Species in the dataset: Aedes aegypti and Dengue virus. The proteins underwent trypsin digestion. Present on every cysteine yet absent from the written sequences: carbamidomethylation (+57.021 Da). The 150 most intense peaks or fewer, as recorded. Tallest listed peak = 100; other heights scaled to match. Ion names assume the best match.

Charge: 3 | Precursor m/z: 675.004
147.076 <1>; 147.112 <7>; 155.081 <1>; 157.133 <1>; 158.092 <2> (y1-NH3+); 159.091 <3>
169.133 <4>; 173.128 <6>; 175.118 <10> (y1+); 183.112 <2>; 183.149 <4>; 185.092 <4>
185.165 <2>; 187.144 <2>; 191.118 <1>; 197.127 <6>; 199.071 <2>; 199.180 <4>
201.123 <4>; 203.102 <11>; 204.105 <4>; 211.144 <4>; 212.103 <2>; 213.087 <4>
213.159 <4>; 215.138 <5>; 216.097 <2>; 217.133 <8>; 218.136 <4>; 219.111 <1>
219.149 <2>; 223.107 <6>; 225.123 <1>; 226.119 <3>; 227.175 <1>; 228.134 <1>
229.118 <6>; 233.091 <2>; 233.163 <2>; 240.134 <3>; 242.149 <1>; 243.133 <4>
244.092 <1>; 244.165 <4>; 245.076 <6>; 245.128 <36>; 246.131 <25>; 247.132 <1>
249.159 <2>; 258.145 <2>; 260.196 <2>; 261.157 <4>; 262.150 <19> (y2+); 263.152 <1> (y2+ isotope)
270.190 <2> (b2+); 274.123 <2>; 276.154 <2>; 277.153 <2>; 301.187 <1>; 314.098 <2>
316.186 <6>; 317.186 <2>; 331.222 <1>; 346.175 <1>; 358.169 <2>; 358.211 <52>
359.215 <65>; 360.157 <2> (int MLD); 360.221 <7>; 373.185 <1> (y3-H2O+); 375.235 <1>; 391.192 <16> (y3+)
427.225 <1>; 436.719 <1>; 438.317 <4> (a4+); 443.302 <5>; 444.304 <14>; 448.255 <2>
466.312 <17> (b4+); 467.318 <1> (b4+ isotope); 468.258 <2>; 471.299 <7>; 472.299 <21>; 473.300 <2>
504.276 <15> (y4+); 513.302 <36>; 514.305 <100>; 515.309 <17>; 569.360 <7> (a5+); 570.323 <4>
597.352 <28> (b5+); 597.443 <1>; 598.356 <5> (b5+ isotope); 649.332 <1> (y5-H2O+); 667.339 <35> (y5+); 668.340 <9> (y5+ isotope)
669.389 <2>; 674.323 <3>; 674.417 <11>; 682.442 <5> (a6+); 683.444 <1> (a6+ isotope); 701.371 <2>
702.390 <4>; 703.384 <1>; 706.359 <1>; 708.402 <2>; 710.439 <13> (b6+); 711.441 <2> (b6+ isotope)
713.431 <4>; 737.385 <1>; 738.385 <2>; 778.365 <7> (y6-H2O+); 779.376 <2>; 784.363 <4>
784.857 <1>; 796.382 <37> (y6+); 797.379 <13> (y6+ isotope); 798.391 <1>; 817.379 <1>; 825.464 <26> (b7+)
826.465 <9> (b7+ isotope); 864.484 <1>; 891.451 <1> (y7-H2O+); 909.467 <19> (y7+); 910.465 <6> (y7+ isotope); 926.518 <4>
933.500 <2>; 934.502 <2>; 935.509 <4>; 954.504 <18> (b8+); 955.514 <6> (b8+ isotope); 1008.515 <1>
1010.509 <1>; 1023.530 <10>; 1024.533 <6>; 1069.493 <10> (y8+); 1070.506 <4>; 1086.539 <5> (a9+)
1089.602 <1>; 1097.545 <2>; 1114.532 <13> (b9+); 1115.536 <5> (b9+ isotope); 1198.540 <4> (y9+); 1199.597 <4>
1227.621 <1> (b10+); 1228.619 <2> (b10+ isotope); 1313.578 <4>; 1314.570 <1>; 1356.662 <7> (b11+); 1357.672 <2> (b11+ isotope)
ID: RLPVMLDECLEYLESR, near certain
Modifications: only the fixed ones; Calculated mass: 2021.9914 Da; Backbone bonds with an ion: 13 of 15; Protein: Dolichyl-phosphate beta-glucosyltransferase (AAEL801117_b, Q0IGA4); Taxon: Aedes aegypti; Neutral mass: 2021.990 Da